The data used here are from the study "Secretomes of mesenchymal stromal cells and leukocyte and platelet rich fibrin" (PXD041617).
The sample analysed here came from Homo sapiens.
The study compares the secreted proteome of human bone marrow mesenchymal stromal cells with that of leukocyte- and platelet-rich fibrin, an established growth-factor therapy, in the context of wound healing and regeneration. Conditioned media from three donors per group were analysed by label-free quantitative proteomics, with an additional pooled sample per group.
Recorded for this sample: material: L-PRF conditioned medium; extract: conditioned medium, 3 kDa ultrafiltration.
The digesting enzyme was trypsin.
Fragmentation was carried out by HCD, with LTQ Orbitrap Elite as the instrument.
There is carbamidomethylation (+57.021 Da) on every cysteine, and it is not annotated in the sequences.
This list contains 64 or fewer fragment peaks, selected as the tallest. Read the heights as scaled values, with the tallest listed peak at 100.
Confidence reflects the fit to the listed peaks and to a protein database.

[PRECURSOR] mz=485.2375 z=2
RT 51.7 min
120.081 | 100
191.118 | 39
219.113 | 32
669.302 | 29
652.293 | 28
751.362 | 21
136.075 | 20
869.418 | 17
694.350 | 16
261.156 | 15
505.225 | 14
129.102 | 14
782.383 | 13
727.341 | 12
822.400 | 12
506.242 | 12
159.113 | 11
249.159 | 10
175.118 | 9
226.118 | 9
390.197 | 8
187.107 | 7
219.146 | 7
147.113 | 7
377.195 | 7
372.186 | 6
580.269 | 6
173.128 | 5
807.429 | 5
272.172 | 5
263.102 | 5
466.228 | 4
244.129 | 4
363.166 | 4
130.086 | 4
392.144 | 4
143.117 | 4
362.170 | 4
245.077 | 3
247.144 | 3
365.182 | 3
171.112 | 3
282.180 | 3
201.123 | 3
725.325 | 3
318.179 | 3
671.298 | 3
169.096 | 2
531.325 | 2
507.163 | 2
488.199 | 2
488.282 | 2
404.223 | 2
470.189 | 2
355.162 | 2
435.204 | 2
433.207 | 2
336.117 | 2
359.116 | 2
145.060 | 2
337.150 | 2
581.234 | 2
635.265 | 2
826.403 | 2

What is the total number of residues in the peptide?
8 amino acid residues.

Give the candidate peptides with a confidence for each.
FAVFDENK
P(correct): 99%

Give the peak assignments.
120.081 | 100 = immonium F
191.118 | 39 = a_2
219.113 | 32 = b_2
669.302 | 29 = n/a
652.293 | 28 = y_5
751.362 | 21 = y_6
136.075 | 20 = n/a
869.418 | 17 = n/a
694.350 | 16 = n/a
261.156 | 15 = y_2
505.225 | 14 = y_4
129.102 | 14 = y_1-H2O
782.383 | 13 = n/a
727.341 | 12 = n/a
822.400 | 12 = y_7
506.242 | 12 = n/a
159.113 | 11 = n/a
249.159 | 10 = n/a
175.118 | 9 = n/a
226.118 | 9 = n/a
390.197 | 8 = y_3
187.107 | 7 = n/a
219.146 | 7 = n/a
147.113 | 7 = y_1
377.195 | 7 = n/a
372.186 | 6 = y_3-H2O
580.269 | 6 = n/a
173.128 | 5 = n/a
807.429 | 5 = n/a
272.172 | 5 = n/a
263.102 | 5 = int. FD
466.228 | 4 = n/a
244.129 | 4 = y_2-NH3
363.166 | 4 = n/a
130.086 | 4 = y_1-NH3
392.144 | 4 = int. FDE
143.117 | 4 = int. AV-CO
362.170 | 4 = int. VFD
245.077 | 3 = int. DE
247.144 | 3 = int. VF
365.182 | 3 = n/a
171.112 | 3 = int. AV
282.180 | 3 = n/a
201.123 | 3 = n/a
725.325 | 3 = n/a
318.179 | 3 = b_3
671.298 | 3 = n/a
169.096 | 2 = n/a
531.325 | 2 = n/a
507.163 | 2 = n/a
488.199 | 2 = y_4-NH3
488.282 | 2 = n/a
404.223 | 2 = n/a
470.189 | 2 = n/a
355.162 | 2 = n/a
435.204 | 2 = n/a
433.207 | 2 = int. AVFD
336.117 | 2 = n/a
359.116 | 2 = n/a
145.060 | 2 = n/a
337.150 | 2 = n/a
581.234 | 2 = n/a
635.265 | 2 = y_5-NH3
826.403 | 2 = n/a

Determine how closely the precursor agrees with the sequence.
Using the theoretical m/z of 485.2374, one obtains an error of +0.1 ppm.

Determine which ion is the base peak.
m/z 120.081 is assigned as immonium F, that is, the immonium ion of phenylalanine.

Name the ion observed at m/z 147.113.
Peak at m/z 147.113, assigned y_1: the last residue (K), charge 1+.